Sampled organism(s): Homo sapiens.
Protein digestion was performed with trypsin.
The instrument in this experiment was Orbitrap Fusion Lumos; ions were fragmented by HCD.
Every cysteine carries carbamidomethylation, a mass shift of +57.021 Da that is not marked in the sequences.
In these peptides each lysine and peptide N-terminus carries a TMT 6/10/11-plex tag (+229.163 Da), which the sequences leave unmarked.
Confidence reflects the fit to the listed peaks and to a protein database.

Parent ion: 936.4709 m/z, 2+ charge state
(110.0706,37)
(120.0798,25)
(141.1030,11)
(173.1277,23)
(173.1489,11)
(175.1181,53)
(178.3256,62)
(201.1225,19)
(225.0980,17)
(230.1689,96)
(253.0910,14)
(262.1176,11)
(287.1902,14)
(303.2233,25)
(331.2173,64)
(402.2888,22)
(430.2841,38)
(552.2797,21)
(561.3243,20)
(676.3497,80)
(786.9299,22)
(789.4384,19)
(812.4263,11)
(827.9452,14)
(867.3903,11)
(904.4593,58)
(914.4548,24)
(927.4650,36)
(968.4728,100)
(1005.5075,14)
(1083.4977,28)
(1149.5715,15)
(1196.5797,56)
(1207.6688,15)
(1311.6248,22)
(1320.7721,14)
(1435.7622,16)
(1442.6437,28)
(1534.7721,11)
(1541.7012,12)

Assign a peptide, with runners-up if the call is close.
{"TVMDIDTSGTFNVSR": 0.99}

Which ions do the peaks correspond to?
120.0798	imm F
175.1181	y1
230.1689	cleaved tag
262.1176	int(FN)
303.2233	a1
331.2173	b1
402.2888	a2
430.2841	b2
561.3243	b3
676.3497	b4
789.4384	b5
904.4593	b6
927.4650	precursor-H2O^2
968.4728	y9
1005.5075	b7
1083.4977	y10
1149.5715	b9
1196.5797	y11
1311.6248	y12
1442.6437	y13
1541.7012	y14

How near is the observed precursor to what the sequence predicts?
The deviation from the calculated m/z of 936.4722 is -1.3 ppm.

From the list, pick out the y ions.
y1, y9, y10, y11, y12, y13 and y14.